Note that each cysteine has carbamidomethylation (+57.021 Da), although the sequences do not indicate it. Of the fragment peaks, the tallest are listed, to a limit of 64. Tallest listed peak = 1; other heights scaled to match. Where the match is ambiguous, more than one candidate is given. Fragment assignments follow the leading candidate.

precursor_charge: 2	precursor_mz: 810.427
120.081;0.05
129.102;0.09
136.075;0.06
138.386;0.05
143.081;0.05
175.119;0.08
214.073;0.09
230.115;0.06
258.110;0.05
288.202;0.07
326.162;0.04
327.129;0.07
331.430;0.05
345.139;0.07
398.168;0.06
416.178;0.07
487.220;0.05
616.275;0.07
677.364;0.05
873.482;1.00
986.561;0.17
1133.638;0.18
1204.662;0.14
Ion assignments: y1 at 175.119; y2 at 288.202; y5 at 677.364; y7 at 873.482; y8 at 986.561; y9 at 1133.638; y10 at 1204.662; b2 at 143.081; b3 at 258.110; b4 at 345.139; b5 at 416.178; b6 at 487.220; b4-H2O at 327.129; b5-H2O at 398.168; b7-H2O at 616.275; a3 at 230.115; imm. F at 120.081; imm. Y at 136.075
Shortlist:
* AADSAAFIPVPYEIR, probability 0.99
Monoisotopic mass: 1618.8355 Da
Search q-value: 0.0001
Protein match: Eukaryotic translation initiation factor 3 subunit F (ASPBRDRAFT_29199, A0A1L9URA3)
Location: 172-186
Species: Aspergillus brasiliensis
Order not fixed by the main ion series: P9-V10, P11-E13

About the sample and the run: The specimen is from Aspergillus brasiliensis CBS 101740. Recorded for this sample: strain: CBS 101740; material: conidia; treatment: pulsed light; dose: 1.24 J/cm2. Proteins were digested with trypsin. Measurements were performed with Q Exactive HF as the instrument.